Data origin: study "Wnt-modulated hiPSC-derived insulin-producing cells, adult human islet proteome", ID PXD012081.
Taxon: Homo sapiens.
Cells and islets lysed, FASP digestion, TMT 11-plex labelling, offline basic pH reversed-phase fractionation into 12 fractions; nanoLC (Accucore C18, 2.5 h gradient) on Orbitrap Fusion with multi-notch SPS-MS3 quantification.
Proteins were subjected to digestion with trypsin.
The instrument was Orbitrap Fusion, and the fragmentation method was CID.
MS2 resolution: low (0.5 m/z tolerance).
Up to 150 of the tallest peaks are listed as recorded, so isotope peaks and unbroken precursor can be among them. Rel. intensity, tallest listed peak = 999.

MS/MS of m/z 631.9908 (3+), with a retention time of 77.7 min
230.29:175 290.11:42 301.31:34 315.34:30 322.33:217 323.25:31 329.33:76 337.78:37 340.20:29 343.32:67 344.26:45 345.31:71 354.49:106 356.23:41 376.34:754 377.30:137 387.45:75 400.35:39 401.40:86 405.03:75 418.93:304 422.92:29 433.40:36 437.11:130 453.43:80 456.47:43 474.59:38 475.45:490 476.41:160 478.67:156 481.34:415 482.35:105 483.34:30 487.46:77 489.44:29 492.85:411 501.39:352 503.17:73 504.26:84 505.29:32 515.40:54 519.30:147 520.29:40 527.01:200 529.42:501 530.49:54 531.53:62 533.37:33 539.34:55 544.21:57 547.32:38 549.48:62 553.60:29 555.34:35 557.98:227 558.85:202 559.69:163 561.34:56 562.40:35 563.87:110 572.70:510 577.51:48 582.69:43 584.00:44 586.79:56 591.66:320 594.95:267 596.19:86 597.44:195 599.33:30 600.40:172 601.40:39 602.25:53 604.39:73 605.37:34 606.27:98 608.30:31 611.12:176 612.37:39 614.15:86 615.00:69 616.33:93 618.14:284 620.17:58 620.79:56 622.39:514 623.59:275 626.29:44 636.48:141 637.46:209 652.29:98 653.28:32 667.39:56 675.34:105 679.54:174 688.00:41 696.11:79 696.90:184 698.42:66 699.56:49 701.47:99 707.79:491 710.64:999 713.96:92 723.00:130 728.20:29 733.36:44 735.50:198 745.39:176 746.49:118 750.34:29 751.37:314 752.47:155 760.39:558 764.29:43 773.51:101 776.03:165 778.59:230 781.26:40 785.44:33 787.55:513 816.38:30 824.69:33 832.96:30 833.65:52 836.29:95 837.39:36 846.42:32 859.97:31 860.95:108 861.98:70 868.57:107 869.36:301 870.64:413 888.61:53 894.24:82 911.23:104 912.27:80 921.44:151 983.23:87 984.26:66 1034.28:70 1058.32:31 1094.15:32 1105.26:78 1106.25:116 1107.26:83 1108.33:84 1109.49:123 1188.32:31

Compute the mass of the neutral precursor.
Subtract 1.00728 from the m/z and multiply the result by 3: 1892.951 Da.

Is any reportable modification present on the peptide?
Yes, it is modified: a TMT 6/10/11-plex tag on the N-terminus, carbamidomethylation on C7 and a TMT 6/10/11-plex tag on K11.

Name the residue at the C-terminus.
K = lysine.

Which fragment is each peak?
354.49 → b4++
376.34 → y1
377.30 → y1 M+1
418.93 → b5++
475.45 → y2
476.41 → y2 M+1
481.34 → b2
482.35 → b2 M+1
572.70 → b7++
622.39 → y3
701.47 → b9-H2O++
707.79 → y9++
710.64 → b9++
751.37 → y4
752.47 → y4 M+1
776.03 → y10++
836.29 → b5
837.39 → b5 M+1

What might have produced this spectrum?
[TMT6plex]-NHPEEFC[Carbamidomethyl]EFVK[TMT6plex]
Conf.: 0.99

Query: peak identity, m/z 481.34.
The peak at m/z 481.34 is assigned to b2, which represents the first 2 residues (NH), charge 1+.

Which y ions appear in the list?
y1, y2, y3, y4, y9 and y10.

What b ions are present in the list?
b2, b4, b5, b7 and b9.

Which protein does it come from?
E3 SUMO-protein ligase ZBED1 (ZBED1, O96006), residues 70 to 80.